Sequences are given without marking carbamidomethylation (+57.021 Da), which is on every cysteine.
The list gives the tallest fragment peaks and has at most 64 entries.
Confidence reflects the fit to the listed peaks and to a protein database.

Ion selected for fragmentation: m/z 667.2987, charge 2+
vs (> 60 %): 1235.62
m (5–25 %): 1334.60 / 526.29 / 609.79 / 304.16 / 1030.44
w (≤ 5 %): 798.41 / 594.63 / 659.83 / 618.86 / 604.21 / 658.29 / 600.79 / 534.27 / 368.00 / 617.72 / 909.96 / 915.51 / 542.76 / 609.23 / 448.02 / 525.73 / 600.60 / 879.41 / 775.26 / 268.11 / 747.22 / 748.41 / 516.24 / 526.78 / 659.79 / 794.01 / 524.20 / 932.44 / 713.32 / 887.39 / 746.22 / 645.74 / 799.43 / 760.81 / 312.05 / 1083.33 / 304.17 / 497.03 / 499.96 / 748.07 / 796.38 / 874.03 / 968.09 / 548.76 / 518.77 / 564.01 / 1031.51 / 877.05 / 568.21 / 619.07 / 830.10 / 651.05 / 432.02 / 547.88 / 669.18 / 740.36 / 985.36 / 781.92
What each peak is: 304.16 y2; 516.24 y4; 526.29 y9++; 600.79 y10-H2O++; 609.79 y10++; 658.29 parent-H2O++; 798.41 y7; 1030.44 b9
First choice: DS[Phospho]PRPGKPDER 0.99
Molecular formula: C51H85N18O22P
Calculated mass: 1332.5823 Da
Matched intensity: 20%
Bonds covered: 5 of 10
From protein: RNA polymerase II subunit A C-terminal domain phosphatase (CTDP1, Q9Y5B0)
Protein positions: 394-404
Order not shown by the fragments: P3-R4, P5-K7, P8-D9, E10-R11

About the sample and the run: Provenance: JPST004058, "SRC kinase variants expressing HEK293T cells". The sample is from Homo sapiens. The sample: strain: HEK293T; material: cell lysate; extract: TiO2 phosphopeptide enrichment. Digestion enzyme: trypsin.